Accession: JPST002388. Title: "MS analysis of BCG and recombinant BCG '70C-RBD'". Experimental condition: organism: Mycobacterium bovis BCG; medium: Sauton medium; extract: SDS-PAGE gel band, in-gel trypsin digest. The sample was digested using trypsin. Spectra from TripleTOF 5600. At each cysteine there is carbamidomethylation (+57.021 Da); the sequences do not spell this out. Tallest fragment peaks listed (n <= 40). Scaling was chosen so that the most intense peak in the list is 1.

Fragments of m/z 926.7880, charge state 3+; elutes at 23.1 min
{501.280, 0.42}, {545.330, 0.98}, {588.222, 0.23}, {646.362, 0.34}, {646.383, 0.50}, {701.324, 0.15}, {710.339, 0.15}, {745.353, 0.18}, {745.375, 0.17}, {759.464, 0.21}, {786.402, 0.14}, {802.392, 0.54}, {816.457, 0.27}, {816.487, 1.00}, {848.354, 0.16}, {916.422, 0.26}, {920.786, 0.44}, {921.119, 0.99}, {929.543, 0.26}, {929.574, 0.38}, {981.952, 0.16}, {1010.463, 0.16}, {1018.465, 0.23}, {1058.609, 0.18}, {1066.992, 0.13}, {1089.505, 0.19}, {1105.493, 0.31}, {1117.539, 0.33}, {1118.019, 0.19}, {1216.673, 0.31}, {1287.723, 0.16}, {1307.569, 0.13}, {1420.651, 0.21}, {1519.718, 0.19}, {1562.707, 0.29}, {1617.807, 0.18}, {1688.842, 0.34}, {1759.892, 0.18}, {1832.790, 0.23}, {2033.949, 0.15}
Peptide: SGDEAQLM(ox)TGVTGDLAGTELGLTPSLTK (confidence 0.90)
Formula: C116H196N30O46S
Cleavages seen: 12 of 27
Assignments: 545.33 = y5; 588.22 = b6; 646.38 = y6; 701.32 = b7; 759.46 = y7; 816.49 = y8; 848.35 = b8; 920.79 = prec-H2O^3; 921.12 = prec-NH3^3; 929.57 = y9; 1058.61 = y10; 1105.49 = b11; 1216.67 = y12; 1287.72 = y13; 1562.71 = b16; 1832.79 = b19-NH3